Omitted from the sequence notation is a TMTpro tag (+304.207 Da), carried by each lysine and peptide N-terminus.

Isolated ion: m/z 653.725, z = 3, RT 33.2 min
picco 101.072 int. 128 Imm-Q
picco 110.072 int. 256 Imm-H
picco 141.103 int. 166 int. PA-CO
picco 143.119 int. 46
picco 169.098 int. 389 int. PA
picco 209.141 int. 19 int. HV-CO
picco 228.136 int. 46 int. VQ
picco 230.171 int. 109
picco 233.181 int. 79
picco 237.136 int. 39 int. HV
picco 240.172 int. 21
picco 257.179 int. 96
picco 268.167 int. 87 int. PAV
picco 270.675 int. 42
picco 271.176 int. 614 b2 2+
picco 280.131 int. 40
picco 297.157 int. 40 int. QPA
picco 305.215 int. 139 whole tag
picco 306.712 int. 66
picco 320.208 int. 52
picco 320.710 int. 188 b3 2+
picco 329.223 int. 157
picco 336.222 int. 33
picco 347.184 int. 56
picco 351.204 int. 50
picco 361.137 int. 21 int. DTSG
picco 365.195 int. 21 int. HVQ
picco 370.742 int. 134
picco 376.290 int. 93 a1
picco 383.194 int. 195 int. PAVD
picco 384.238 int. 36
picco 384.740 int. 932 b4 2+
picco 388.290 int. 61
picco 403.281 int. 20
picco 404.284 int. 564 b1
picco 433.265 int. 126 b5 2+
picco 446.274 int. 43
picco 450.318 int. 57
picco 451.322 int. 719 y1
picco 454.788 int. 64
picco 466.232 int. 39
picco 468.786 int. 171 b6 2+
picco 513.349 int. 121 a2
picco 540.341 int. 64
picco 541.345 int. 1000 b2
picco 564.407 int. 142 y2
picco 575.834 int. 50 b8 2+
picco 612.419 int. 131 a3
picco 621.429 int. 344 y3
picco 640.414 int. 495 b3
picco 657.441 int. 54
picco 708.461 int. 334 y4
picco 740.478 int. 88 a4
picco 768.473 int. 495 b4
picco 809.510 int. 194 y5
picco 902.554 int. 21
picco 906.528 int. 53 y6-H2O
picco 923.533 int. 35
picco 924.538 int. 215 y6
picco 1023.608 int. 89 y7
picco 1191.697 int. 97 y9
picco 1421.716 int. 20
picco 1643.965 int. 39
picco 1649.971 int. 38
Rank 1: VHVQPAVDTSGIK (99%)
Theoretical neutral mass: 1958.1446 Da | Share of listed intensity explained: 85% | Bonds covered: 12 of 12 | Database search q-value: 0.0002 | Source protein: Filamin-C (Flnc, Q8VHX6) | Protein's organism: Mus musculus | Neutral mass: 1958.153 Da | Residues the ladder does not order: none

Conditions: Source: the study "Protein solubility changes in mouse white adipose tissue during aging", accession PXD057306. Material from Mus musculus was analysed. Experimental condition: run type: fraction series; material: white adipose tissue; fraction: basic pH reverse phase fraction 34. The proteins were cleaved with trypsin. These are HCD spectra acquired on Q Exactive HF.